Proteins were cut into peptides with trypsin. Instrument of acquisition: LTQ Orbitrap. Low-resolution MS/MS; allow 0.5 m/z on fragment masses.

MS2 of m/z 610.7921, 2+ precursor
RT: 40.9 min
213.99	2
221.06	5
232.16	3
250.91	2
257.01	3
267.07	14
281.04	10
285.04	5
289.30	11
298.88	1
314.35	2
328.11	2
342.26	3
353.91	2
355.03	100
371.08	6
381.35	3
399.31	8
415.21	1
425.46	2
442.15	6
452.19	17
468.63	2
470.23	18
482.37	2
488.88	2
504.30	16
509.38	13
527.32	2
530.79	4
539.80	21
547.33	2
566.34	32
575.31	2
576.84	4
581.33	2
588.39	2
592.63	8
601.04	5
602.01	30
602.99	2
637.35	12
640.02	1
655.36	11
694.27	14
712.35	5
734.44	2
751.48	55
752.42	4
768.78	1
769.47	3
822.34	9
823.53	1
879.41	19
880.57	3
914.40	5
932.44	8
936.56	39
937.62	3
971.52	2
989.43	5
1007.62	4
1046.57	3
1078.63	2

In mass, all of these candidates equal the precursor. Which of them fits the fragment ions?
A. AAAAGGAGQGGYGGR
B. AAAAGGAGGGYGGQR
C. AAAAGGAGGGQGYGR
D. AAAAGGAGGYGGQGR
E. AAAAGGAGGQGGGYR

(A)
Matched b and y ions: 28 for A, 19 for B, 23 for C, 21 for D and 23 for E.

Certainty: firm
What each peak is: 232.16: y2, 267.07: b4-H2O, 285.04: b4, 289.30: y3, 342.26: b5, 381.35: b6-H2O, 399.31: b6, 452.19: y4, 470.23: b7, 504.30: y12²⁺, 509.38: y5, 527.32: b8, 539.80: y13²⁺, 566.34: y6, 575.31: y14²⁺, 602.01: precursor-H2O²⁺, 637.35: b9-H2O, 655.36: b9, 694.27: y7, 712.35: b10, 751.48: y8, 769.47: b11, 822.34: y9, 823.53: y9 13C, 879.41: y10, 880.57: y10 13C, 914.40: b12-H2O, 932.44: b12, 936.56: y11, 937.62: y11 13C, 989.43: b13, 1007.62: y12, 1046.57: b14